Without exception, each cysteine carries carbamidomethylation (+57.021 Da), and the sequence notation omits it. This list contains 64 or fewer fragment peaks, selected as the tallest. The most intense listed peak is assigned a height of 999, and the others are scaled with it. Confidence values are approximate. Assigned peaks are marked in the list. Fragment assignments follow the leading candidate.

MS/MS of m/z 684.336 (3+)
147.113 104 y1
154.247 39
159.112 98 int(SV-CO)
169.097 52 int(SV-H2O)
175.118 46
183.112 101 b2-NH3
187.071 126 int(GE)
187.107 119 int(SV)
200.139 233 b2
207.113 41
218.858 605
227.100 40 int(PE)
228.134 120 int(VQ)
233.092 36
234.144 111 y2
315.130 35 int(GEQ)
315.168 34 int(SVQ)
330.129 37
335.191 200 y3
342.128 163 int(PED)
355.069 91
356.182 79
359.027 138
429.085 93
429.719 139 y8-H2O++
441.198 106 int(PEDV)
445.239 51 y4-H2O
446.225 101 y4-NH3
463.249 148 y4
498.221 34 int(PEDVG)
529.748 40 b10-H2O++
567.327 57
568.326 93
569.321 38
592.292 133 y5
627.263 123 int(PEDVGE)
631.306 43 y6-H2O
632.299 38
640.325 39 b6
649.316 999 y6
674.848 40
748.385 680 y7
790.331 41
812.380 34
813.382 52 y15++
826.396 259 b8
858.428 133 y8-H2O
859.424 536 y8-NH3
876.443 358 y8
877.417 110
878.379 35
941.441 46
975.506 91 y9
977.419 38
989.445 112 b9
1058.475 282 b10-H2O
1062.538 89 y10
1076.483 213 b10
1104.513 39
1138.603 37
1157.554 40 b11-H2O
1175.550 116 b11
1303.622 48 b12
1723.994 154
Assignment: AKPEDVGEYSVQVGEQTSK, 0.99
Theoretical neutral mass: 2049.9855 Da
Explained intensity: 76%
Bond coverage: 14 of 18
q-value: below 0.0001
Protein: Titin (sls, Q9I7U4)
Precursor neutral mass: 2049.986 Da

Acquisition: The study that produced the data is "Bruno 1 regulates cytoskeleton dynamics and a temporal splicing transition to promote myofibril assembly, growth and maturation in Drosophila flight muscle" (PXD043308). The sample was taken from Drosophila melanogaster. Recorded for this sample: material: flight muscle. Enzymatic digestion was performed using trypsin. Fragment spectra were generated by HCD and measured on Q Exactive HF.